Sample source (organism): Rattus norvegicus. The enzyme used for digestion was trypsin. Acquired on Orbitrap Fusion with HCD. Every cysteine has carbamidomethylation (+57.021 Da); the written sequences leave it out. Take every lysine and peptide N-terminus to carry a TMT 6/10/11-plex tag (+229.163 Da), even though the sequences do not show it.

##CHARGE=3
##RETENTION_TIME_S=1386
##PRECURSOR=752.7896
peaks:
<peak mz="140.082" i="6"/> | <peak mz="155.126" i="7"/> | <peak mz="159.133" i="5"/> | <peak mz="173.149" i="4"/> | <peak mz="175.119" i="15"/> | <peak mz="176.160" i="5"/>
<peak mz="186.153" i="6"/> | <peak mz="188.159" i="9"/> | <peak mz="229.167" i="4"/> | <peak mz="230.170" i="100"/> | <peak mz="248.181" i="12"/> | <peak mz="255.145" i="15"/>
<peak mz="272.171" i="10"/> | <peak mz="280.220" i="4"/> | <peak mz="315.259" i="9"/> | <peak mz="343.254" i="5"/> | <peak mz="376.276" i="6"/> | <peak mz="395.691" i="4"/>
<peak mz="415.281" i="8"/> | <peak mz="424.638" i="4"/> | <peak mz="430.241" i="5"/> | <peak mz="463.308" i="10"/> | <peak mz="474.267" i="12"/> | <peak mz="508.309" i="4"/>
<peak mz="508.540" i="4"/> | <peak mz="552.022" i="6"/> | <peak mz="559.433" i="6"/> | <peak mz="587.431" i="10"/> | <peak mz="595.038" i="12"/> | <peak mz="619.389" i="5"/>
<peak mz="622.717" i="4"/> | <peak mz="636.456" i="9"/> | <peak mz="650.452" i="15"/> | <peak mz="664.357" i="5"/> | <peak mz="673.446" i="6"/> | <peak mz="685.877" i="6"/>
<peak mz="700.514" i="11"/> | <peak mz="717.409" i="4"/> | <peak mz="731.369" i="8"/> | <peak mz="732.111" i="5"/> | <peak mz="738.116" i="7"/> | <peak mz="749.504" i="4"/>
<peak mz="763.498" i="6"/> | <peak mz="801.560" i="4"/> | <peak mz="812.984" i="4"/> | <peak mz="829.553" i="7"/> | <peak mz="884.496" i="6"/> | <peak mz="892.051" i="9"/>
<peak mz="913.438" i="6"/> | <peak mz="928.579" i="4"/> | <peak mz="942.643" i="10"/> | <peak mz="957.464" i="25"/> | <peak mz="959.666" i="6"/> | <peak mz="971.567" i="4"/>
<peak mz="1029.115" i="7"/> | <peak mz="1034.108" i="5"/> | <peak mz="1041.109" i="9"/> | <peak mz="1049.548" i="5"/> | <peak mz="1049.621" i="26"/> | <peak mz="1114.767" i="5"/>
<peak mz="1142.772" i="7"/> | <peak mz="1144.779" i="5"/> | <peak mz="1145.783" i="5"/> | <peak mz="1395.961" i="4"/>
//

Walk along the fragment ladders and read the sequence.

Precursor m/z 752.7896 at 3+ works out to 2255.347 Da neutral mass.

Reading the y ions from the C-terminus, with water plus a proton (19.018) as the start:
y1 175.119: +156.101 = R
y2 272.171: +97.052 = P
y4 474.267: +202.096 = a gap, perhaps A + M, or T + T
y6 731.369: +257.102 = a gap, perhaps A + W, or C(+57.02) + P, or E + Q
y8 957.464: +226.095 = a gap, perhaps E + P
How far from the last y ion to MH+? 1298.89 = a gap, left open

Reading the b ions from the N-terminus, with a proton (1.007) as the start:
b1 343.254: +342.247 = L/I with the terminal +229.16
b2 700.514: +357.260 = K(+229.16)
b3 829.553: +129.039 = E
b4 942.643: +113.090 = L/I

Joining the ladders at b 942.643 and y 957.464: 357.25 = K(+229.16)

These singly charged ions give only part of the sequence: LKELK{226.095}{257.102}{202.096}PR. Mass does not tell L from I, so L stands for either.

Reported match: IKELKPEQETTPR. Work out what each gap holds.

226.095 = PE (calculated 226.095)
257.102 = QE (calculated 257.101)
202.096 = TT (calculated 202.095)
Peptide mass: 2255.346 Da (calculated).

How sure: firm, 99%
Explained peaks:
- 230.17: tag ion
- 957.46: y8
- 650.45: b5++
- 175.12: y1
- 255.15: y2-NH3
- 474.27: y4
- 700.51: b2
- 463.31: b4-NH3++
- 272.17: y2
- 942.64: b4
- 315.26: a1
- 892.05: b9++
- 415.28: b3++
- 731.37: y6
- 829.55: b3
- 763.50: b7++
- 343.25: b1
- 801.56: a3